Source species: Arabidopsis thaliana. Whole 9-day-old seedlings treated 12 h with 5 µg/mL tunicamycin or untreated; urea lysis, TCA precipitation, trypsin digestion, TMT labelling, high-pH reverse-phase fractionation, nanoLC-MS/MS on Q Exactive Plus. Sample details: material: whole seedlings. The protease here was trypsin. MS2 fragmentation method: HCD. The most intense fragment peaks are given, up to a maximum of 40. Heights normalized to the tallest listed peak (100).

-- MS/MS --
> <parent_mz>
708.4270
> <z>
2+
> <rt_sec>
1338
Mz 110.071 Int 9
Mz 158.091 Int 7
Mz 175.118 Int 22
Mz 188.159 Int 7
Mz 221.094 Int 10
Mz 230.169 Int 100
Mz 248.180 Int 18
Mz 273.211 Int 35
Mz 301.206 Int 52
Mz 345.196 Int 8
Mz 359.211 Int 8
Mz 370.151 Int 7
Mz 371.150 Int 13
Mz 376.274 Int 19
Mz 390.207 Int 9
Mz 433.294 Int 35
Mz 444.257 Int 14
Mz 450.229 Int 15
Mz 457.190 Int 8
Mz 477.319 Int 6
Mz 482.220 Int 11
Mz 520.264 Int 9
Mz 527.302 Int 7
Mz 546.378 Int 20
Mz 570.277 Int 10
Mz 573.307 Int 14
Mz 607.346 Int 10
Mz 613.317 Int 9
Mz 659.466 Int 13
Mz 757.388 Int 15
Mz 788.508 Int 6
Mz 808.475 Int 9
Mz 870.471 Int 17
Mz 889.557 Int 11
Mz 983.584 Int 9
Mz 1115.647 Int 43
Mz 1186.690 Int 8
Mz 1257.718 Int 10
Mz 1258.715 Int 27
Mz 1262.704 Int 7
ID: (tmt)-APETELIGK(tmt) (confident)
Modified residues: a TMT 6/10/11-plex tag on the N-terminus and a TMT 6/10/11-plex tag on K9
Calculated mass: 1414.8437 Da
Backbone bonds with an ion: 7 of 8
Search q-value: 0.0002
Precursor neutral mass: 1414.839 Da
Order not fixed by the main ion series: P2-E3
Labelled peaks: 376.274: y1 +K(tmt); 433.294: y2 +G; 546.378: y3 +I; 659.466: y4 +L; 788.508: y5 +E; 889.557: y6 +T; 1115.647: y8 +PE; 301.206: b1 +(tmt)-A; 527.302: b3 +PE; 757.388: b5 +TE; 870.471: b6 +L; 273.211: a1; 457.190: int(PETE); 570.277: int(PETEL); 230.169: whole tag